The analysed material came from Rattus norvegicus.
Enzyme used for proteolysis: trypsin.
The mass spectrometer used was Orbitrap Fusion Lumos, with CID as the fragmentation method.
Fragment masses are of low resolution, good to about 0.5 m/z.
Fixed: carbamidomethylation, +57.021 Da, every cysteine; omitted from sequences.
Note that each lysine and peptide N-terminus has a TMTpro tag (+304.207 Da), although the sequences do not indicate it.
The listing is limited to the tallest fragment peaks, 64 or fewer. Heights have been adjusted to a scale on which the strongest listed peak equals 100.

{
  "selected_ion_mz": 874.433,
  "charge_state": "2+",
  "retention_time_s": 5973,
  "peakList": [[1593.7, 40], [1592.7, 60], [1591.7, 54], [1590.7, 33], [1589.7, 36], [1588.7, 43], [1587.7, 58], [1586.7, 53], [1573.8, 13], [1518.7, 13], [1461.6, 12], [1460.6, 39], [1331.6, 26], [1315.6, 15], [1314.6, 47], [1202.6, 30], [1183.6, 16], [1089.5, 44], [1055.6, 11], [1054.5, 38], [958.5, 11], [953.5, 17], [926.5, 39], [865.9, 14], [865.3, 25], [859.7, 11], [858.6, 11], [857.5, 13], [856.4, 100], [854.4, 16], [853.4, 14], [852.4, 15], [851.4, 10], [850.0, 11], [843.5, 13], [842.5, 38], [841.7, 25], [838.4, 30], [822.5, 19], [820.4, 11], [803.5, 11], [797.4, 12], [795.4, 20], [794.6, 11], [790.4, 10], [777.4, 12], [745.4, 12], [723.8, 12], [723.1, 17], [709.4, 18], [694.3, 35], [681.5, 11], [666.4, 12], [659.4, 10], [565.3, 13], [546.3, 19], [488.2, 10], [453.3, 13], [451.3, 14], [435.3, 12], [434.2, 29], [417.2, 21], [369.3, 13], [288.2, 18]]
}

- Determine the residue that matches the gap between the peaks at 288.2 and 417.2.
  The separation is 129.0, consistent with glutamate (E) at residue mass 129.0.

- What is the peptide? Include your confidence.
  EMETMYIEELR - 0.99

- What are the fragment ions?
  288.2 y2, 417.2 y3, 434.2 b1, 435.3 b1 13C, 546.3 y4, 565.3 b2, 659.4 y5, 666.4 a3, 694.3 b3, 777.4 b4-H2O, 795.4 b4, 822.5 y6, 865.3 prec-H2O^2+, 926.5 b5, 953.5 y7, 1054.5 y8, 1055.6 y8 13C, 1089.5 b6, 1183.6 y9, 1202.6 b7, 1314.6 y10, 1315.6 y10 13C, 1331.6 b8, 1460.6 b9, 1461.6 b9 13C, 1573.8 b10

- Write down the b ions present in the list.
  b1, b2, b3, b4, b5, b6, b7, b8, b9 and b10.